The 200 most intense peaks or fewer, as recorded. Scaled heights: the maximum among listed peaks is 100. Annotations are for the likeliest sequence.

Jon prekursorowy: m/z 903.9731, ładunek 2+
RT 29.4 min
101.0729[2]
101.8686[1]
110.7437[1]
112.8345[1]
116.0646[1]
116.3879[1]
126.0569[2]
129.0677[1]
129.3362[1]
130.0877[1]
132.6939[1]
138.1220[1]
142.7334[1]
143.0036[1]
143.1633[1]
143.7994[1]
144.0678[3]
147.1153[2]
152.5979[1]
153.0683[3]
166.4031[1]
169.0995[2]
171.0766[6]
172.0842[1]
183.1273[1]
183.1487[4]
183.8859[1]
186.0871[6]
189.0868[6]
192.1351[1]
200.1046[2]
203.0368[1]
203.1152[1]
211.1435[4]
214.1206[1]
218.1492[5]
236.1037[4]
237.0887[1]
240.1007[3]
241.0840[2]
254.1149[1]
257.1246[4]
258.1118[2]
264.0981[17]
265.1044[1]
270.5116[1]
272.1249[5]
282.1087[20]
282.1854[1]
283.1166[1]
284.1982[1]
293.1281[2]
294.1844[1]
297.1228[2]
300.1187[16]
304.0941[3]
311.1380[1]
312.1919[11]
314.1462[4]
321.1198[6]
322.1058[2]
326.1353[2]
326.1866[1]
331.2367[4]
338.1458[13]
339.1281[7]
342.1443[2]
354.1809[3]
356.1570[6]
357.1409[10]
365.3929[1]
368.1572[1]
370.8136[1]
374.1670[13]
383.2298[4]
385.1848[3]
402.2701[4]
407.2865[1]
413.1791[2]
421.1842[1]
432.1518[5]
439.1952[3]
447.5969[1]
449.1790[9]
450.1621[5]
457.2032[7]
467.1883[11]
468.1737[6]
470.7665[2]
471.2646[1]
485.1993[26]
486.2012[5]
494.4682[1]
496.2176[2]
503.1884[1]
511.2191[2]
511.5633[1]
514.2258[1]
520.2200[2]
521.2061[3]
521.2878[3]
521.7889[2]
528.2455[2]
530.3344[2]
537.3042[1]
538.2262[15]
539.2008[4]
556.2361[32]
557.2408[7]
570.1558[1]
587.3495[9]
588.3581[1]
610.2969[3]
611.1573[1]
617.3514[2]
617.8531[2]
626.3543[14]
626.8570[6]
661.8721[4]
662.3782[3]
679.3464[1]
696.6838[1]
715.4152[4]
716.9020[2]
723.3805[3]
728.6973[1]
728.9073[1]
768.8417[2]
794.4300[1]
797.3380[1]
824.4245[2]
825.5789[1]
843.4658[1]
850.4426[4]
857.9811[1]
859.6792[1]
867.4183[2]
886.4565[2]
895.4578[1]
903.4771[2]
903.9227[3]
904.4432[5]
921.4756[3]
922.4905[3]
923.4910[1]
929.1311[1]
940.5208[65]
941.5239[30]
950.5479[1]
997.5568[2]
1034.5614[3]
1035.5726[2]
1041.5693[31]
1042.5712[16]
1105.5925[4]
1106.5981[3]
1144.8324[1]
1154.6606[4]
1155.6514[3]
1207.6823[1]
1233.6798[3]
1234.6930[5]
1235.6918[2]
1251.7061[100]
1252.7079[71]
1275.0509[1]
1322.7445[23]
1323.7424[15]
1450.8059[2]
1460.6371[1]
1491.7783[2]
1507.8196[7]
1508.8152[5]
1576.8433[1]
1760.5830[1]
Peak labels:
mz,ion
147.1153,y1 +K
218.1492,y2 +A
331.2367,y3 +L
402.2701,y4 +A
530.3344,y5 +Q
587.3495,y6 +G
715.4152,y7 +Q
843.4658,y8 +Q
940.5208,y9 +P
470.7665,y9(2+)
1041.5693,y10 +T
521.2878,y10(2+)
1154.6606,y11 +I
1251.7061,y12 +P
626.3543,y12(2+)
1322.7445,y13 +A
661.8721,y13(2+)
1450.8059,y14 +Q
1507.8196,y15 +G
300.1187,b2 +[+42.0106]-EQ
357.1409,b3 +G
485.1993,b4 +Q
556.2361,b5 +A
867.4183,b8 +PIT
130.0877,y1-NH3
1233.6798,y12-H2O
1234.6930,y12-NH3
617.3514,y12-H2O(2+)
617.8531,y12-NH3(2+)
716.9020,y14-H2O(2+)
282.1087,b2-H2O
339.1281,b3-H2O
467.1883,b4-H2O
468.1737,b4-NH3
538.2262,b5-H2O
539.2008,b5-NH3
144.0678,a1
272.1249,a2
457.2032,a4
528.2455,a5
895.4578,precursor-NH3(2+)
183.1487,int(PI-CO)
186.0871,int(QG)
200.1046,int(QA)
211.1435,int(PI)
257.1246,int(QQ)
312.1919,int(PIT)
314.1462,int(QGQ)
383.2298,int(APIT)
385.1848,int(QGQA)
537.3042,int(PITPQ)
610.2969,int(PQQGQA)
471.2646,y9(2+) 13C
486.2012,b4 13C
521.7889,y10(2+) 13C
557.2408,b5 13C
588.3581,y6 13C
626.8570,y12(2+) 13C
662.3782,y13(2+) 13C
941.5239,y9 13C
1042.5712,y10 13C
1235.6918,y12-NH3 13C
1252.7079,y12 13C
1323.7424,y13 13C
1508.8152,y15 13C
Best match: [+42.0106]-EQGQAPITPQQGQALAK (very high, 99%)
Modifications: acetylation on the N-terminus
Elemental formula: C77H127N23O27
Calculated mass: 1805.9272 Da
Cleavages seen: 15 of 16
Species: Homo sapiens
Neutral mass: 1805.932 Da

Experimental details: Taxonomy: Homo sapiens. Digestion of the proteins employed trypsin. The fragments were produced by HCD.